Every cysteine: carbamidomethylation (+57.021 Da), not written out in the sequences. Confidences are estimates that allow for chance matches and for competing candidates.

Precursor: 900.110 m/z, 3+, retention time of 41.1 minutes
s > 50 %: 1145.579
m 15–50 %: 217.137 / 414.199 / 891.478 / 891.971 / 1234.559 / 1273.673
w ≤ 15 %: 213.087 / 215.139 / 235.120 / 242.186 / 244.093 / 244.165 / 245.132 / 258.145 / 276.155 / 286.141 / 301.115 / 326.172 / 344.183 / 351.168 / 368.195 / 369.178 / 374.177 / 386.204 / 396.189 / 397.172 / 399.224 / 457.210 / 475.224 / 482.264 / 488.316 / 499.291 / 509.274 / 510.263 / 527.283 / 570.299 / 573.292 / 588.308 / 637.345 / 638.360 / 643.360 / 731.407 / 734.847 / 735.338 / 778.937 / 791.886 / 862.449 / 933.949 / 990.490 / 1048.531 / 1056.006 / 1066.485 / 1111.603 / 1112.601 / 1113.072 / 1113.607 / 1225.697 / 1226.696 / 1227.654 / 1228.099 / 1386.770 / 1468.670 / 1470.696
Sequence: MIETLMLADVLPHPAPAYTDNEEK, 0.90
Monoisotopic mass: 2697.3030 Da
Matched intensity: 30%
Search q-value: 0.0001
Observed mass: 2697.308 Da
Residues the ladder does not order: M1-I2, A8-L11, P12-H13, P14-A15, P16-E22, E23-K24
What each peak is: 217.137 a(2) | 245.132 b(2) | 258.145 y(2)-H2O | 276.155 y(2) | 286.141 internal-ADV | 326.172 internal-IET-H2O | 344.183 internal-IET | 374.177 b(3) | 399.224 internal-LADV | 457.210 b(4)-H2O | 475.224 b(4) | 570.299 b(5)-H2O | 588.308 b(5) | 734.847 y(13)++ | 891.971 b(17)-H2O++ | 933.949 y(17)++ | 990.490 y(18)++ | 1056.006 y(19)++ | 1066.485 y(9) | 1234.559 y(11) | 1468.670 y(13)

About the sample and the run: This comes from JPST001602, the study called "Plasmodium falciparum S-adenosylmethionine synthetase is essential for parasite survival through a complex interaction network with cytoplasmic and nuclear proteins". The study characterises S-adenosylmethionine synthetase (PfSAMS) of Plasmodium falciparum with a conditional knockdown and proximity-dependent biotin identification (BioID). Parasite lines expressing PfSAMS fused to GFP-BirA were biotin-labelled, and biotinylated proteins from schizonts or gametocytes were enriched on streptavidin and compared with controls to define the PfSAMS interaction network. Sample details: organism: Plasmodium falciparum; strain: NF54; extract: streptavidin pull-down of biotinylated proteins; method: nanoLC-MS/MS Orbitrap Exploris 480 DDA positive mode. The protease used was trypsin. MS/MS fragmentation: HCD.